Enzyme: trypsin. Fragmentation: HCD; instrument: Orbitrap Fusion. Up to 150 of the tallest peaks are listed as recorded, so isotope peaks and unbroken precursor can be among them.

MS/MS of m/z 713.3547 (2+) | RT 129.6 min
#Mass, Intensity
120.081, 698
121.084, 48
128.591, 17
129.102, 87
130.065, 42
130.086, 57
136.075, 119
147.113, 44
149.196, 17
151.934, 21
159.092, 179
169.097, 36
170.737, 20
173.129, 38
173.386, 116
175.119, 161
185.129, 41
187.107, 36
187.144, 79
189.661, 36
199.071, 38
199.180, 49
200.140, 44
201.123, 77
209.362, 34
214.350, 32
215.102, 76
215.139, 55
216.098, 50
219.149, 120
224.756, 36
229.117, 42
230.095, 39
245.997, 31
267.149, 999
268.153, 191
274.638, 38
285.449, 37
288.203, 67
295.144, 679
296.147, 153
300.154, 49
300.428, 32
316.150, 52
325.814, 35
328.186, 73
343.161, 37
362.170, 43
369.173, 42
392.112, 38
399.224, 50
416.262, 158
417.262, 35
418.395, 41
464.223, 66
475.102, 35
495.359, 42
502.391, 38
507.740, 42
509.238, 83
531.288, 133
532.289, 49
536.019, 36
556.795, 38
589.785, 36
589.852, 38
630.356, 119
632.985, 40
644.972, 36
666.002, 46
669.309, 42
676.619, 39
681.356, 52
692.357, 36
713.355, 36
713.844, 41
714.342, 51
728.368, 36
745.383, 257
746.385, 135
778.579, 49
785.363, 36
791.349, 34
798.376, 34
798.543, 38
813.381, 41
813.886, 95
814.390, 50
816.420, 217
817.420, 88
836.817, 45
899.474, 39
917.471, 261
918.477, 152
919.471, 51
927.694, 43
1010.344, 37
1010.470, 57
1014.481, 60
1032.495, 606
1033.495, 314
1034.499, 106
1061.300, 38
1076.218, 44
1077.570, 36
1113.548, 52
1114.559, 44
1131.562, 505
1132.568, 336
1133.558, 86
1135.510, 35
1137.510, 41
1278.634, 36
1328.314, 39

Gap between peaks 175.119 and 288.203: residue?
Spacing 113.084 -> leucine or isoleucine (L/I), residue mass 113.084.

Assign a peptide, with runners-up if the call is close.
FFVDTADVDQIR - secure, 99%

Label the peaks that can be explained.
175.119 y1 +R, 288.203 y2 +I, 416.262 y3 +Q, 531.288 y4 +D, 630.356 y5 +V, 745.383 y6 +D, 816.420 y7 +A, 917.471 y8 +T, 1032.495 y9 +D, 1131.562 y10 +V, 1278.634 y11 +F, 295.144 b2 +FF, 509.238 b4 +VD, 1014.481 y9-H2O, 1113.548 y10-H2O, 267.149 a2, 713.355 precursor²⁺, 187.107 internal VD-CO, 215.102 internal VD, 316.150 internal VDT, 343.161 internal VDQ, 362.170 internal FVD, 120.081 Imm-F, 121.084 Imm-F iso1, 268.153 a2 iso1, 296.147 b2 iso1, 417.262 y3 iso1, 532.289 y4 iso1, 746.385 y6 iso1, 817.420 y7 iso1, 918.477 y8 iso1, 1033.495 y9 iso1, 1034.499 y9 iso2, 1114.559 y10-H2O iso1, 1132.568 y10 iso1

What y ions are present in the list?
y1, y2, y3, y4, y5, y6, y7, y8, y9, y10 and y11.